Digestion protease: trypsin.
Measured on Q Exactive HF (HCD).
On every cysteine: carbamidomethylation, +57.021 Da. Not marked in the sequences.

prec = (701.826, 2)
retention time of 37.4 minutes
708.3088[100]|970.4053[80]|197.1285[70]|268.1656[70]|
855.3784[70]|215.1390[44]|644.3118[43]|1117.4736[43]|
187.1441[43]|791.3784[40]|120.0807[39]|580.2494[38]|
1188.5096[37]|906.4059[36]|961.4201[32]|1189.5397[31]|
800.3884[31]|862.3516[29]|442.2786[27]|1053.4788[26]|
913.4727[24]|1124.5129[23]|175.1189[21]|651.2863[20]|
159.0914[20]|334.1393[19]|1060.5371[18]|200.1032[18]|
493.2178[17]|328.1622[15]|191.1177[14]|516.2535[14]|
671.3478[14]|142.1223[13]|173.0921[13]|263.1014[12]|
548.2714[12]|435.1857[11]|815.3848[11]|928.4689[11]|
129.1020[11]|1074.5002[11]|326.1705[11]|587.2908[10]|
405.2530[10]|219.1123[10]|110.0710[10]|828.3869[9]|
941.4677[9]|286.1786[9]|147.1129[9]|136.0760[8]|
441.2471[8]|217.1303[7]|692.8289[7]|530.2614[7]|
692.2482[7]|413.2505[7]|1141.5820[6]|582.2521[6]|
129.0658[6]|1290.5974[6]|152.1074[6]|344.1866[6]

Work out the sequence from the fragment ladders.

With a charge of 2+, the precursor at m/z 701.826 amounts to 1401.637 Da as a neutral molecule.

For the y series, read from the C-terminus and start from water plus a proton (19.018):
y1 175.1189: +156.1011 = R
y? 493.2178: +318.0989 = an unassigned stretch
y? 580.2494: +87.0316 = S
y? 651.2863: +71.0369 = A
y? 708.3088: +57.0225 = G
y? 855.3784: +147.0696 = F
y? 970.4053: +115.0269 = D
y? 1117.4736: +147.0683 = F
y? 1188.5096: +71.0360 = A
From the last y ion to the whole peptide (MH+): 214.14 = a gap that could be L/I + T

Stepping through the b ions from the N-terminus, beginning from a proton (1.007):
b2 215.1390: +214.1317 = a gap that could be L/I + T
b3 286.1786: +71.0396 = A
b5 548.2714: +262.0928 = a gap that could be D + F, or M + M

Sequence with mass gaps: <gap 214.1317>AFDFGAS<gap 318.0989>R.

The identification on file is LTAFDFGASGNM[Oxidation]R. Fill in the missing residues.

214.1317 Da is LT, whose residues add up to 214.132.
318.0989 Da is GNM[Oxidation], whose residues add up to 318.100.
Calculated mass 1401.635 Da; observed 1401.637 Da.

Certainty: 0.99
Fragment assignments: 120.0807 imm F; 129.0658 int. GA; 173.0921 int. TA; 175.1189 y1; 187.1441 a2; 191.1177 int. AF-CO; 197.1285 b2-H2O; 215.1390 b2; 219.1123 int. AF; 263.1014 int. FD; 268.1656 b3-H2O; 286.1786 b3; 334.1393 int. AFD; 435.1857 int. TAFD; 493.2178 y4; 516.2535 y5-CH4SO; 530.2614 b5-H2O; 548.2714 b5; 580.2494 y5; 587.2908 y6-CH4SO; 644.3118 y7-CH4SO; 651.2863 y6; 708.3088 y7; 791.3784 y8-CH4SO; 855.3784 y8; 906.4059 y9-CH4SO; 970.4053 y9; 1053.4788 y10-CH4SO; 1117.4736 y10; 1124.5129 y11-CH4SO; 1188.5096 y11
Probable co-eluting peptide: LTEFLENDPAVR (2+), giving 442.2786 y4; 671.3478 y6; 800.3884 y7; 913.4727 y8; 1060.5371 y9